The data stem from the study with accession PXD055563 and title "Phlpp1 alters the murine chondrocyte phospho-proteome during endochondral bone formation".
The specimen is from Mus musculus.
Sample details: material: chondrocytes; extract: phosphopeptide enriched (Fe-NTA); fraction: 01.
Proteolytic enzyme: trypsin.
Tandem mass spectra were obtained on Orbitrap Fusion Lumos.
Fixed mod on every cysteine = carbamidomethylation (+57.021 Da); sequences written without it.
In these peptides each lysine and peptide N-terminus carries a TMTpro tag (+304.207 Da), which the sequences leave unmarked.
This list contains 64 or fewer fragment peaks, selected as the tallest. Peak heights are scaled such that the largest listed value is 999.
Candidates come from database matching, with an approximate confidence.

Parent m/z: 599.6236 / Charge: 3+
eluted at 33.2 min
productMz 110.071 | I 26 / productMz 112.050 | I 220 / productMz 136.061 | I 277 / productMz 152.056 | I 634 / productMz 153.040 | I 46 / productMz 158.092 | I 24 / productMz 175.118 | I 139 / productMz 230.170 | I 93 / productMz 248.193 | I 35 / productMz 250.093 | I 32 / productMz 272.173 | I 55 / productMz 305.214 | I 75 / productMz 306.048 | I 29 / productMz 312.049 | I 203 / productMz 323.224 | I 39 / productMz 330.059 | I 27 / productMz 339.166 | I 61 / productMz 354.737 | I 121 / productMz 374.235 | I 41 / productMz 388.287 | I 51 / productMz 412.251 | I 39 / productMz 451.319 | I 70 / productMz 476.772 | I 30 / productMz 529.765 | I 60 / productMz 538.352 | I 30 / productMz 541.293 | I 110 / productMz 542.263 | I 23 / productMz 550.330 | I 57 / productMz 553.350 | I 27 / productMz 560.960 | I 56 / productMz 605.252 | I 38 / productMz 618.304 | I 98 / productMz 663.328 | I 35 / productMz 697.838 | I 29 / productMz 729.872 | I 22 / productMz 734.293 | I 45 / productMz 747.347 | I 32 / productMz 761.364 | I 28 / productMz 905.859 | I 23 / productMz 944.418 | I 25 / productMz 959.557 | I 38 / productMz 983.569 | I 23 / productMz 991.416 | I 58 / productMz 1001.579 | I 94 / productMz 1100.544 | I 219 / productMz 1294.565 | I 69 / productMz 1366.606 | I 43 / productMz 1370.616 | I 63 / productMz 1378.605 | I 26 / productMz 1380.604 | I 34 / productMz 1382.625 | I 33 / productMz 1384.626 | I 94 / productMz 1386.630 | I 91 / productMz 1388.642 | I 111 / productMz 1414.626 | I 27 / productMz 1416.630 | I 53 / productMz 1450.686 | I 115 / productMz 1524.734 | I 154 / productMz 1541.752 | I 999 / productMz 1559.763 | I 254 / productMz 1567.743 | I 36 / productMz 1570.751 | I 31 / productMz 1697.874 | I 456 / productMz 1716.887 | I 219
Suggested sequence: S[Phospho]EDEEDTKR - 90%
Mods: phosphorylation on S1
Elemental formula: C58[13C]14H120N15[15N]4O31P
Calculated monoisotopic mass: 1795.8486 Da
Mass error: +0.2 ppm
Share of listed intensity explained: 12%
Organism: Mus musculus
Measured neutral mass: 1795.849 Da
Identified fragments: y1 (175.118) | y3^2 (354.737) | y6^2 (541.293) | b3-98 (618.304) | cleaved tag (305.214) | b6-98 (991.416) | y4^2 (412.251) | y8^2 (663.328) | b4-98 (747.347) | y5^2 (476.772) | y1-17 (158.092)